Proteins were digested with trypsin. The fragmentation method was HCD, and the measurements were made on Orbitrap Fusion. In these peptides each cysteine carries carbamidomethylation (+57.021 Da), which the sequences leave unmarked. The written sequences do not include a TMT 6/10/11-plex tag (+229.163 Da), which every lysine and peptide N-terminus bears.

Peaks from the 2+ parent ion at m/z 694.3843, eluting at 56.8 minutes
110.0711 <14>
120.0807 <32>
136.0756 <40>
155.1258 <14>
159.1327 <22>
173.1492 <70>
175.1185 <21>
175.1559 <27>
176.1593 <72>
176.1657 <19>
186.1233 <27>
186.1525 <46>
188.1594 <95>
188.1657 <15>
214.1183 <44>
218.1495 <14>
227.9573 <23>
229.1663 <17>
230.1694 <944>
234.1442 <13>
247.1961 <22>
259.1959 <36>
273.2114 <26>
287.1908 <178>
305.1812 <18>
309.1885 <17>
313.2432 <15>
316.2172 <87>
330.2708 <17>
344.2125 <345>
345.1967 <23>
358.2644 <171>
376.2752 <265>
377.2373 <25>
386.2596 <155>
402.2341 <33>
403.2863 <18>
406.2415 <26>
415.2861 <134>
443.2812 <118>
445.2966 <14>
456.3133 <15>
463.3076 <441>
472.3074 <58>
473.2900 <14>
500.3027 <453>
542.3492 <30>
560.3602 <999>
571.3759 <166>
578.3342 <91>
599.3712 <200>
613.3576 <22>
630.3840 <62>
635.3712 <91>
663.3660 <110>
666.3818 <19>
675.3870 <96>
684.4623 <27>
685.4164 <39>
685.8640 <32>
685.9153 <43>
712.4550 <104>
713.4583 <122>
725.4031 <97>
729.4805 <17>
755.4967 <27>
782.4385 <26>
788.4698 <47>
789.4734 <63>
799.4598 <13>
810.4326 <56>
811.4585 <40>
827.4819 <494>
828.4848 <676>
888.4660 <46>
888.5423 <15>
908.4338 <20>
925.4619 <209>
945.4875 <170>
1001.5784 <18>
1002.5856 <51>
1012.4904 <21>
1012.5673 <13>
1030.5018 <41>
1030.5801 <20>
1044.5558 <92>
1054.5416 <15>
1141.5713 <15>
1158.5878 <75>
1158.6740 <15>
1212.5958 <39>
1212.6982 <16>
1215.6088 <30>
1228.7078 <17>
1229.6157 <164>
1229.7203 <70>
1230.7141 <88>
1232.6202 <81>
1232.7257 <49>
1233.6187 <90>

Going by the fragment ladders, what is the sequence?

The precursor appears at m/z 694.3843 with charge 2+; its neutral mass is 1386.754 Da.

Starting from water plus a proton (19.018), the y series reads from the C-terminus:
y1 376.2752: +357.2574 = K(+229.16)
y2 463.3076: +87.0324 = S
y3 578.3342: +115.0266 = D
y4 725.4031: +147.0689 = F
y5 888.4660: +163.0629 = Y
y6 945.4875: +57.0215 = G
y7 1044.5558: +99.0683 = V
What remains between the final y ion and the whole peptide (MH+)? 343.21 = N with the terminal +229.16

b ladder as read from the N-terminus, with a proton (1.007) as the base:
b1 344.2125: +343.2052 = N with the terminal +229.16
b2 443.2812: +99.0687 = V
b3 500.3027: +57.0215 = G
b4 663.3660: +163.0633 = Y
b5 810.4326: +147.0666 = F
b6 925.4619: +115.0293 = D
b7 1012.4904: +87.0285 = S
Gap from the last b ion to MH+ - H2O: 357.26 = K(+229.16)

NVGYFDSK matches; calculated mass 1386.755 Da.

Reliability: secure
Peak assignments: 376.2752 -> y1, 463.3076 -> y2, 578.3342 -> y3, 725.4031 -> y4, 888.4660 -> y5, 945.4875 -> y6, 1044.5558 -> y7, 344.2125 -> b1, 443.2812 -> b2, 500.3027 -> b3, 663.3660 -> b4, 810.4326 -> b5, 925.4619 -> b6, 1012.4904 -> b7, 358.2644 -> y1-H2O, 445.2966 -> y2-H2O, 908.4338 -> b6-NH3, 316.2172 -> a1, 415.2861 -> a2, 472.3074 -> a3, 635.3712 -> a4, 782.4385 -> a5, 120.0807 -> imm(F), 136.0756 -> imm(Y), 230.1694 -> whole tag